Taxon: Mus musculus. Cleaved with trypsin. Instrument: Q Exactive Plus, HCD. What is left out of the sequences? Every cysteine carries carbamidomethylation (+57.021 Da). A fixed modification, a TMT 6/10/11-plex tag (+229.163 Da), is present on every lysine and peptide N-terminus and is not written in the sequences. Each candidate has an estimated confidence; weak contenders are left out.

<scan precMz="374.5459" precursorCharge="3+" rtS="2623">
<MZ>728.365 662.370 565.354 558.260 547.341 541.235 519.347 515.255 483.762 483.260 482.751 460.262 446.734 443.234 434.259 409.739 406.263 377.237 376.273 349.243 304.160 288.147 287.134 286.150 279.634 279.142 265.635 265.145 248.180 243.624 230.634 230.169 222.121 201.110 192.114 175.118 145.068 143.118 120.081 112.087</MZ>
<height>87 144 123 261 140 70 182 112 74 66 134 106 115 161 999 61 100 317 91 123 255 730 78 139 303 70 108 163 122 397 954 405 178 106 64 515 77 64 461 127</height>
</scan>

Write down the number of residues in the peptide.
7 residues in total.

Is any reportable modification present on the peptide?
Yes, list deamidation on N4.

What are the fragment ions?
112.087 immonium R-NH3 | 120.081 immonium F | 175.118 y1 | 222.121 y3-NH3++ | 230.169 whole tag | 230.634 y3++ | 279.142 y4-H2O++ | 279.634 y4-NH3++ | 286.150 y2-H2O | 287.134 y2-NH3 | 288.147 y4++ | 304.160 y2 | 349.243 a1 | 377.237 b1 | 406.263 a2 | 409.739 b5++ | 434.259 b2 | 443.234 y3-NH3 | 460.262 y3 | 519.347 a3 | 547.341 b3 | 558.260 y4-NH3 | 662.370 b4 | 728.365 y6-NH3

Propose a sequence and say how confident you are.
FGIN(+0.98)RER
Estimated confidence: 99%

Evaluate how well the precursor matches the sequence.
Calculated m/z 374.5470 implies an error of -3.0 ppm.

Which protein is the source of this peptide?
Phosphatidylinositol 4,5-bisphosphate 3-kinase catalytic subunit delta isoform (Pik3cd, O35904), residues 922 to 928 (not unique: other genes encoding it, 1).

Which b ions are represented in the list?
b1, b2, b3, b4 and b5.

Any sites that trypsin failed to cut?
1, on the C-terminal side of R5.